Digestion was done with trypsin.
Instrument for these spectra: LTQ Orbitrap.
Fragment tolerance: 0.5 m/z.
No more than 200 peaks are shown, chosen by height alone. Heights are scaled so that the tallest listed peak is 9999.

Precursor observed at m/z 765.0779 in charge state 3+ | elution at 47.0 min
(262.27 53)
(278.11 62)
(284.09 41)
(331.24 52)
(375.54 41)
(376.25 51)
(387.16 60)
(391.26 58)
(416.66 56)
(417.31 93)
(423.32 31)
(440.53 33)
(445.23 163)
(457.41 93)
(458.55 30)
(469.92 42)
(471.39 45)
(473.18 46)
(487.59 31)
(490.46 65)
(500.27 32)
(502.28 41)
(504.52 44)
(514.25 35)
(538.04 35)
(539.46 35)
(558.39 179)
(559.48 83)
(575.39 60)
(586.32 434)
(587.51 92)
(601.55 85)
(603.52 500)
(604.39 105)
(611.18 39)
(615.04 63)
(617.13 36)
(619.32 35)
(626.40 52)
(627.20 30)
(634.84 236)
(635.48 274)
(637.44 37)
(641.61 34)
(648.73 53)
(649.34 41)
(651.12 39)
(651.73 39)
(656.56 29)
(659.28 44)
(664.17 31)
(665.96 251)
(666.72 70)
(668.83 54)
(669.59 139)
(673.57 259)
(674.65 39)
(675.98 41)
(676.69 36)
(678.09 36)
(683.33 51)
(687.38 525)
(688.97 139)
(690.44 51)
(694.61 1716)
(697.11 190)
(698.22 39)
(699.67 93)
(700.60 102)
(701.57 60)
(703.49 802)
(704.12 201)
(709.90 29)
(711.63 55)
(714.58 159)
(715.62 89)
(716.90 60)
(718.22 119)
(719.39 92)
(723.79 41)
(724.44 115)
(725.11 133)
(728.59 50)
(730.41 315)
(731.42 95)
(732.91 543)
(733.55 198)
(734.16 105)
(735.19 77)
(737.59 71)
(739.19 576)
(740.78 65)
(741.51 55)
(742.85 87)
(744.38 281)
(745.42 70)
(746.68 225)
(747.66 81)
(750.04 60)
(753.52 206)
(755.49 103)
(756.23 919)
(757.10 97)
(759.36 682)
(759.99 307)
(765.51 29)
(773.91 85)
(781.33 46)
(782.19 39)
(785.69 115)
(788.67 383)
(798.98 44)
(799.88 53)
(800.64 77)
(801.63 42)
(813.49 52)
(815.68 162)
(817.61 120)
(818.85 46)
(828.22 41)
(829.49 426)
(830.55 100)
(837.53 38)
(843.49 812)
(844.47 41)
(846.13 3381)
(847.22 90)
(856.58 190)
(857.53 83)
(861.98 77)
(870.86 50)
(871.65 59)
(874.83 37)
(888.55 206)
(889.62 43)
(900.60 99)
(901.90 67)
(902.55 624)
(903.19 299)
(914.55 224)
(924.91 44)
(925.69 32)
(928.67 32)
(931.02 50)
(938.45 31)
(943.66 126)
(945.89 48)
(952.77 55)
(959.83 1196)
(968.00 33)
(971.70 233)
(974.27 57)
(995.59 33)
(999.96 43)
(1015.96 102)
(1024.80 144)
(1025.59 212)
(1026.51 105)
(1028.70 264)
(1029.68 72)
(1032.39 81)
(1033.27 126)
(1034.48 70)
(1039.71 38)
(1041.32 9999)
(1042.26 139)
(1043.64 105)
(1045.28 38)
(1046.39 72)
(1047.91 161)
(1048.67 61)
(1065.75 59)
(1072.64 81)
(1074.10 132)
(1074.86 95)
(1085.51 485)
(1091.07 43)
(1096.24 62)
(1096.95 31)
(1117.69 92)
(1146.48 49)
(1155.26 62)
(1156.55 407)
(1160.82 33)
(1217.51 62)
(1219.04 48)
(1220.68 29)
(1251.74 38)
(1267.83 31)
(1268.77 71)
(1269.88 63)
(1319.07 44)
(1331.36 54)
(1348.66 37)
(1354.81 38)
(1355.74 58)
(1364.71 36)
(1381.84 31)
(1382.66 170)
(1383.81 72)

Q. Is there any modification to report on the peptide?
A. No modification to report.

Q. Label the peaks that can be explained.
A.
730.41: y_7
829.49: y_8
634.84: y_12^2
703.49: y_13^2
739.19: y_14^2
788.67: y_15^2
846.13: y_16^2
902.55: y_17^2
959.83: y_18^2
1041.32: y_19^2
603.52: b_5
888.55: b_8
1025.59: b_9
732.91: b_13^2
694.61: y_19^3 or y_13-H2O^2
759.36: prec-H2O^3
604.39: b_5 iso1
731.42: y_7 iso1
830.55: y_8 iso1
889.62: b_8 iso1
1026.51: b_9 iso1

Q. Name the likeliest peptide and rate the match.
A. LVYNIDVAHPENVVENAGIVK (99%)

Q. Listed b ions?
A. b5, b8, b9 and b13.

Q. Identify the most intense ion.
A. m/z: 1041.32 | Ion: y_19^2 | Description: the last 19 residues (YNIDVAHPENVVENAGIVK), charge 2+

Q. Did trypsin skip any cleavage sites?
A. No, none.